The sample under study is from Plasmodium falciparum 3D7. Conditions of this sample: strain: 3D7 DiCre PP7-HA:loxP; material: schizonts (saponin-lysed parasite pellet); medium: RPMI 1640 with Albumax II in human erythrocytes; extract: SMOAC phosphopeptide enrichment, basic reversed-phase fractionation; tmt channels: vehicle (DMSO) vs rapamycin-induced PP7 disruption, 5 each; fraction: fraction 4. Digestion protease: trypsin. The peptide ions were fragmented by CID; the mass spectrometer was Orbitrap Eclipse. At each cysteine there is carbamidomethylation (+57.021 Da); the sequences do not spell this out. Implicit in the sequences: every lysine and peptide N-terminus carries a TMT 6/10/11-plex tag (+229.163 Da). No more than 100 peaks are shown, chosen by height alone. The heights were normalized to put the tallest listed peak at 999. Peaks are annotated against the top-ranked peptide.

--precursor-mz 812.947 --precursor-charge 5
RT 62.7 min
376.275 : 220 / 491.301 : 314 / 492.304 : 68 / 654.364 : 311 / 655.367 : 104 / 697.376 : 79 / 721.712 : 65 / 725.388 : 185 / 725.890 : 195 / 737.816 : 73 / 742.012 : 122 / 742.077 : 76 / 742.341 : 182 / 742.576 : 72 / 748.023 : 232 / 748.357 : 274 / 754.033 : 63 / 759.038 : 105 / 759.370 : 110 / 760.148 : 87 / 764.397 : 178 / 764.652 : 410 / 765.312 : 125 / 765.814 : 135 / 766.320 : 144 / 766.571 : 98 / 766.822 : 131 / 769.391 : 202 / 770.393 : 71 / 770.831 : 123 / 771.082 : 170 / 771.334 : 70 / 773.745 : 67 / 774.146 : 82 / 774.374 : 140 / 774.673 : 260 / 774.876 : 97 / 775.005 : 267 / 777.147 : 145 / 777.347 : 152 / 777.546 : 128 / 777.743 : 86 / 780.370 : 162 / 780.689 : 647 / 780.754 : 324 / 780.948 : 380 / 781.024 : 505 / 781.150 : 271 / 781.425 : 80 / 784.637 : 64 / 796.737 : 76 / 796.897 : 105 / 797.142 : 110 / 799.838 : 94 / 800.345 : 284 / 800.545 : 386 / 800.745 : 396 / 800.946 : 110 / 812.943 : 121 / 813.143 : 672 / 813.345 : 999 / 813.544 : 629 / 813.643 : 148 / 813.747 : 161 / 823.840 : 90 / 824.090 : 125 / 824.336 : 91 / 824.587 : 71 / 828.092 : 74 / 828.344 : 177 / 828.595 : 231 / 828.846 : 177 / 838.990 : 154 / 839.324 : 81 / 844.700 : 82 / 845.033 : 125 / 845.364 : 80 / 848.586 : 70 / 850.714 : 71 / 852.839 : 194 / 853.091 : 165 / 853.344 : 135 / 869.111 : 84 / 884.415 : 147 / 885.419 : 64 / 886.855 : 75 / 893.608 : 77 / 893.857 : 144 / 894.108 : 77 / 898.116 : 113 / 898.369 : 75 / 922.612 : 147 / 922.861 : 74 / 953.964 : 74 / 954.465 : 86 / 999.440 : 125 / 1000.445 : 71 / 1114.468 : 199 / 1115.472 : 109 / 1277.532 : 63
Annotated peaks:
  376.275 y1
  491.301 y2
  654.364 y3
  769.391 y4
  884.415 y5
  999.440 y6
  1114.468 y7
  1277.532 y8
  765.312 y10^2
  886.855 y12^2
  774.374 b9^2
  844.700 b17^3
  725.388 b9-98^2
  953.964 b13-98^2
  812.943 parent^5
  492.304 y2 M+1
  655.367 y3 M+1
  725.890 b9-98^2 M+1
  765.814 y10^2 M+1
  766.320 y10^2 M+2
  766.822 y10^2 M+3
  770.393 y4 M+1
  774.876 b9^2 M+1
  845.033 b17^3 M+1
  845.364 b17^3 M+2
  885.419 y5 M+1
  954.465 b13-98^2 M+1
  1000.445 y6 M+1
  1115.472 y7 M+1
Putative peptide: KNSYS(ph)LNSDNNNDHM(ox)QDDHYDDDDYDK, 60%; or KNS(ph)YSLNSDNNNDHM(ox)QDDHYDDDDYDK, 20%; or KNSYSLNS(ph)DNNNDHM(ox)QDDHYDDDDYDK, 15%
These differ only in where the modification sits.
Source protein: AP complex subunit beta (PF3D7_0528100, Q8I3I6)
Taxon: Plasmodium falciparum